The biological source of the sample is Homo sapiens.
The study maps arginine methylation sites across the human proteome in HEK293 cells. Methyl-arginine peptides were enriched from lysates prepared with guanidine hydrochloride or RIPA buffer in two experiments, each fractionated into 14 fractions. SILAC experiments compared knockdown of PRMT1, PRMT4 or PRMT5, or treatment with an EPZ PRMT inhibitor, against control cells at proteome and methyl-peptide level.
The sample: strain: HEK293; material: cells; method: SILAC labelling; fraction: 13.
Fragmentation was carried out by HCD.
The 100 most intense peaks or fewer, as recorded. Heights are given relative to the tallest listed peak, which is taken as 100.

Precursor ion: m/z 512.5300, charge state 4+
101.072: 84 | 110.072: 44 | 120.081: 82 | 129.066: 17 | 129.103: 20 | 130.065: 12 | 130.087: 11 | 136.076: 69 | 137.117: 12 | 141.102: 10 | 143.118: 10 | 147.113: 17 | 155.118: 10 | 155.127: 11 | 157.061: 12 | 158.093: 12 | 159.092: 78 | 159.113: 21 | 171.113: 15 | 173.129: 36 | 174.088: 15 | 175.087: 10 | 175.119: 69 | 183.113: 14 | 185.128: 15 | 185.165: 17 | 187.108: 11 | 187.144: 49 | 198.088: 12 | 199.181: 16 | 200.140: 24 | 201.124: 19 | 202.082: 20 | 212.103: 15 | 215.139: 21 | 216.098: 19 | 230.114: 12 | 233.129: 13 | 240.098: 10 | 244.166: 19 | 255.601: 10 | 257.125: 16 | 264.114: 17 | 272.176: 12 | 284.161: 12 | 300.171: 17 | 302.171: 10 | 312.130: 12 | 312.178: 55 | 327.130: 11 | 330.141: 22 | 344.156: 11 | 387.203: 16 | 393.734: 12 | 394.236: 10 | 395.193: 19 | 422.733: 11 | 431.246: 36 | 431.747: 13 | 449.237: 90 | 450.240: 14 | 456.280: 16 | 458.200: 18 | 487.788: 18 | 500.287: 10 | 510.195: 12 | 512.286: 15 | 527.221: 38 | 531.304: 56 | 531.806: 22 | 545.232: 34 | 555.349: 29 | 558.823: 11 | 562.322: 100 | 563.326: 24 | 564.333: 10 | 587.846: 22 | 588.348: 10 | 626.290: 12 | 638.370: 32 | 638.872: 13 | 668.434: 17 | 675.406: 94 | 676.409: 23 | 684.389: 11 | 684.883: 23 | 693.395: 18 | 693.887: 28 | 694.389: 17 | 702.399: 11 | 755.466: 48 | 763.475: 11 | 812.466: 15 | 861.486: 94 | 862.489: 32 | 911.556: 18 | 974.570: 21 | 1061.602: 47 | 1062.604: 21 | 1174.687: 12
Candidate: NSQQSVQTLSLWLIHHR
Match confidence: strong, 90%
Calculated mass: 2046.0759 Da | Matched intensity: 70% | Backbone bonds with an ion: 15 of 16 | Measured neutral mass: 2046.091 Da | Residues the ladder does not order: N1-S2
Fragment matches: 101.072 -> immonium Q, 110.072 -> immonium H, 158.093 -> y1-NH3, 159.092 -> immonium W, 159.113 -> int. SV-CO, 173.129 -> int. LS-CO, 174.088 -> a2, 175.119 -> y1, 183.113 -> int. LS-H2O, 187.108 -> int. SV, 187.144 -> int. TL-CO, 198.088 -> int. SQ-H2O, 201.124 -> int. LS, 202.082 -> b2, 212.103 -> int. QT-H2O, 215.139 -> int. TL, 216.098 -> int. SQ, 230.114 -> int. QT, 257.125 -> int. QQ, 272.176 -> int. LW-CO, 284.161 -> int. TLS-H2O, 300.171 -> int. LW, 302.171 -> int. TLS, 312.130 -> b3-H2O, 312.178 -> y2, 330.141 -> b3, 344.156 -> int. SQQ, 387.203 -> int. SLW, 422.733 -> y6-NH3²⁺, 431.246 -> y6²⁺, 431.747 -> y6²⁺ iso1, 449.237 -> y3, 450.240 -> y3 iso1, 458.200 -> b4, 487.788 -> y7²⁺, 500.287 -> int. LSLW, 527.221 -> b5-H2O, 531.304 -> y8²⁺, 531.806 -> y8²⁺ iso1, 545.232 -> b5, 562.322 -> y4, 563.326 -> y4 iso1, 564.333 -> y4 iso2, 587.846 -> y9²⁺, 588.348 -> y9²⁺ iso1, 626.290 -> b6-H2O, 638.370 -> y10²⁺, 638.872 -> y10²⁺ iso1, 675.406 -> y5, 676.409 -> y5 iso1, 693.395 -> y11-H2O²⁺, 693.887 -> y11-NH3²⁺, 694.389 -> y11-NH3²⁺ iso1, 702.399 -> y11²⁺, 861.486 -> y6, 862.489 -> y6 iso1, 974.570 -> y7, 1061.602 -> y8, 1062.604 -> y8 iso1, 1174.687 -> y9